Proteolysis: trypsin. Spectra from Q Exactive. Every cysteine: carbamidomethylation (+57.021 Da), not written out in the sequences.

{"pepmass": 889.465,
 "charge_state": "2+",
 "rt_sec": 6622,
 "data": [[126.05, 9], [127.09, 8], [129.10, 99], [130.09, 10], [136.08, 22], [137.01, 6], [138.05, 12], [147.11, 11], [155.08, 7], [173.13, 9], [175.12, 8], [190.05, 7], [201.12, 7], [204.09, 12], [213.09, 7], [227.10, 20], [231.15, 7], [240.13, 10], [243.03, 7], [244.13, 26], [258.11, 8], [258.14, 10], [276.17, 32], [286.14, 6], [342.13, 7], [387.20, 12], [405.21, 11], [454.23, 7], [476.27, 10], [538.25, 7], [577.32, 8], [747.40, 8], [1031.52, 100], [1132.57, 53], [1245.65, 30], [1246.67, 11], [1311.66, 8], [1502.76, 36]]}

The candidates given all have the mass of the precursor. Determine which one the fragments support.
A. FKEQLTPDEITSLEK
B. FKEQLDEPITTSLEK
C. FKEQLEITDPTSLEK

A, FKEQLTPDEITSLEK.

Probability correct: 99%
Marked peaks: y1+ 147.11, y4+ 476.27, y5+ 577.32, y9+ 1031.52, y10+ 1132.57, y11+ 1245.65, b2+ 276.17, b3+ 405.21, b6+ 747.40, b13+ 1502.76, y1-H2O+ 129.10, y1-NH3+ 130.09, y2-H2O+ 258.14, b3-H2O+ 387.20, int(SL-CO) 173.13, int(SL) 201.12, int(PD) 213.09, int(EQ) 258.11, int(PDE) 342.13